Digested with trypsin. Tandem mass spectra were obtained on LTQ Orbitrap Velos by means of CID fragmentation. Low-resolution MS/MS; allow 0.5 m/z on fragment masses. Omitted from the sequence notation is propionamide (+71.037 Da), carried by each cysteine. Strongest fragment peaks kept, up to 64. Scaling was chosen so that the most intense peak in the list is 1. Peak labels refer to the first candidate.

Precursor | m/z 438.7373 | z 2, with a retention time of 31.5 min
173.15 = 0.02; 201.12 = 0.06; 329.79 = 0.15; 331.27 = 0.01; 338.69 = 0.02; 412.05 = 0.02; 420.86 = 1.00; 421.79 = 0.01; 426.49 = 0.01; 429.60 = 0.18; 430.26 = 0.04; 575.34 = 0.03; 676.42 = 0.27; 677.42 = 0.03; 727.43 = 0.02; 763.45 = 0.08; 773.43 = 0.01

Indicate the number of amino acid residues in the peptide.
8 residues in total.

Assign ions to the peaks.
676.42 y6, 429.60 p-H2O++, 329.79 y6-H2O++, 763.45 y7, 677.42 y6 isotope, 575.34 y5, 173.15 a2, 331.27 y3

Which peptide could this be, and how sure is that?
- LSTEDLAK - 0.99

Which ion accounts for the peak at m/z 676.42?
The signal at m/z 676.42 corresponds to y6, namely the last 6 residues (TEDLAK), charge 1+.

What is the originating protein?
Phosphatase (CD630_25610, Q182P9), residues 104 to 111.

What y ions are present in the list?
y3, y5, y6 and y7.